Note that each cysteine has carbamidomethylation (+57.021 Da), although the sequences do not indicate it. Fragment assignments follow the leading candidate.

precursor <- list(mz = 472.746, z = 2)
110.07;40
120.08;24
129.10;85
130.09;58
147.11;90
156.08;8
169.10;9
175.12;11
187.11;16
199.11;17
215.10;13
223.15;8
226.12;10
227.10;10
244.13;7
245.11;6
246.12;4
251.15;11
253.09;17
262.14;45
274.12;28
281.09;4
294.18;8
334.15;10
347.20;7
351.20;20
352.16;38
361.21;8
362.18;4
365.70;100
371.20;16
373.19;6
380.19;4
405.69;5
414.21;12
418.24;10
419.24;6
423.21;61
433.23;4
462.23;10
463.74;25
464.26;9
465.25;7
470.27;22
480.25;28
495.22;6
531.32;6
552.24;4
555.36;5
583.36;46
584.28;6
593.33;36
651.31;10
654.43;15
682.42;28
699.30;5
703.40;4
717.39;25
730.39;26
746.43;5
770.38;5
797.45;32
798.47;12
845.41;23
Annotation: y_1+ (147.11), y_2+ (294.18), y_3+ (351.20), y_4+ (480.25), y_5+ (593.33), y_6+ (730.39), y_6++ (365.70), y_7+ (845.41), y_7++ (423.21), b_2+ (215.10), b_3+ (352.16), b_4+ (465.25), b_6+ (651.31), y_1-H2O+ (129.10), y_1-NH3+ (130.09), y_4-H2O+ (462.23), y_7-H2O++ (414.21), b_3-H2O+ (334.15), a_2+ (187.11), precursor-H2O++ (463.74), int HI-CO (223.15), int HI (251.15), int DH (253.09), int HIE-H2O (362.18), int HIE (380.19), int DHIE (495.22), imm(H) (110.07), imm(F) (120.08)
Candidate: VDHIEGFK
Estimated confidence: firm, 99%
Runners-up: none found
Elemental formula: C43H65N11O13; Calculated monoisotopic mass: 943.4763 Da; Matched intensity: 64%; Neutral mass: 943.477 Da; Residues whose order the peaks leave open: none

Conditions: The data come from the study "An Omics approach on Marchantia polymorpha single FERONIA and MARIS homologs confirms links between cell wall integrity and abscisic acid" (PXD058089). Species: Marchantia polymorpha. Sample conditions: run type: fraction series; material: thallus with rhizoids; pooled conditions: Tak-1, Tak-2, Mpfer-1, Mpmri-1; extract: strong cation exchange fractionation; fraction: SCX fraction 8. Protease for the digest: trypsin. The instrument in this experiment was Q Exactive Plus; ions were fragmented by HCD.